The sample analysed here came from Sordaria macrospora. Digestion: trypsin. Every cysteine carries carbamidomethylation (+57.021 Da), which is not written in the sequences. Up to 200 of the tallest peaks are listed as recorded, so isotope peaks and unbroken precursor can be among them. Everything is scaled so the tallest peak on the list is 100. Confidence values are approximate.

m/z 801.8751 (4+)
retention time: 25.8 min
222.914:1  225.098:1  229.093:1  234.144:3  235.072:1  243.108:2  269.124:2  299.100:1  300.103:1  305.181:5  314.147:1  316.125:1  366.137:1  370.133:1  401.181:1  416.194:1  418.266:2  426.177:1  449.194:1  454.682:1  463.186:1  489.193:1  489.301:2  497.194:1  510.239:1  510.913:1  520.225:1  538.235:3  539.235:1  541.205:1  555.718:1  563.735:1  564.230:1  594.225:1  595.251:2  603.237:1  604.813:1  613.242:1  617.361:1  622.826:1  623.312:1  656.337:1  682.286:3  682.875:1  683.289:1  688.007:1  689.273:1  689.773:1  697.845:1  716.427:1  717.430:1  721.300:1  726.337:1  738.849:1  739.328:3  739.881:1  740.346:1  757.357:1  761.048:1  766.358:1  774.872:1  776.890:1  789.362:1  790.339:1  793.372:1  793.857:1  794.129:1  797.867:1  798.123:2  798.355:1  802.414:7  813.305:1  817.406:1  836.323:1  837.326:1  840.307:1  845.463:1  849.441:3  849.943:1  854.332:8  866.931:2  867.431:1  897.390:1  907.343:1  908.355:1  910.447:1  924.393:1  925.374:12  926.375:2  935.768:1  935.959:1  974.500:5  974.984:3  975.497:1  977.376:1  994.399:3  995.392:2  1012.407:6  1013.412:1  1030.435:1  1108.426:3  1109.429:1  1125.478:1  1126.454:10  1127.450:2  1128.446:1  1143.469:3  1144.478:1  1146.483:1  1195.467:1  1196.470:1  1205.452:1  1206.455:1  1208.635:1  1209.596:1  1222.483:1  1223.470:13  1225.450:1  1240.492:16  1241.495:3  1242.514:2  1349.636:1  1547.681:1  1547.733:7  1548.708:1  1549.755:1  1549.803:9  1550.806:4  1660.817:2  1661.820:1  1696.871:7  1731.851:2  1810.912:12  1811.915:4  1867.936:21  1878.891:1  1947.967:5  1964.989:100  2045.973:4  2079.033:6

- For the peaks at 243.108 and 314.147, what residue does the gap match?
  The residue matching the gap of 71.039 is alanine (A), residue mass 71.037.

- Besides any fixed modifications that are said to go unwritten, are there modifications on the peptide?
  Yes: deamidation on N10.

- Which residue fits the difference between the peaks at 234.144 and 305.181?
  The residue mass of alanine (A) is 71.037, which matches the gap of 71.037.

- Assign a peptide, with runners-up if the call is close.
  GGQASHGSGN[Deamidated]ASNNPGNFANRPHEEVQAIASK (prob. 0.95)

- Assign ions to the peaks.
  234.14 y2, 305.18 y3, 418.27 y4, 489.30 y5, 617.36 y6, 716.43 y7, 845.46 y8, 1208.64 y11, 604.81 y11 2+, 739.88 y13 2+, 1549.80 y14, 1696.87 y15, 1810.91 y16, 1867.94 y17, 623.31 y17 3+, 1964.99 y18, 2079.03 y19, 243.11 b3, 314.15 b4, 401.18 b5, 538.24 b6, 595.25 b7, 682.29 b8, 854.33 b10, 925.37 b11, 463.19 b11 2+, 1012.41 b12, 1126.45 b13, 1240.49 b14, 1947.97 y18-NH3, 225.10 b3-H2O, 520.23 b6-H2O, 721.30 b9-H2O, 836.32 b10-H2O, 994.40 b12-H2O, 1108.43 b13-H2O, 1222.48 b14-H2O, 1223.47 b14-NH3, 689.27 b16-NH3 2+, 510.24 a6, 229.09 internal NN, 269.12 internal NPG, 316.13 internal SNN, 416.19 internal PGNF, 539.24 b6 isotope, 683.29 b8 isotope, 717.43 y7 isotope, 837.33 b10-H2O isotope, 926.38 b11 isotope, 1013.41 b12 isotope, 1109.43 b13-H2O isotope, 1127.45 b13 isotope, 1128.45 b13 2nd isotope, 1241.50 b14 isotope, 1550.81 y14 isotope, 1811.92 y16 isotope

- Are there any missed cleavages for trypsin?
  None.

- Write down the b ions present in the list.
  b3, b4, b5, b6, b7, b8, b10, b11, b12, b13 and b14.

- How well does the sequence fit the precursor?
  m/z calculated: 801.8755. Resulting error: -0.5 ppm.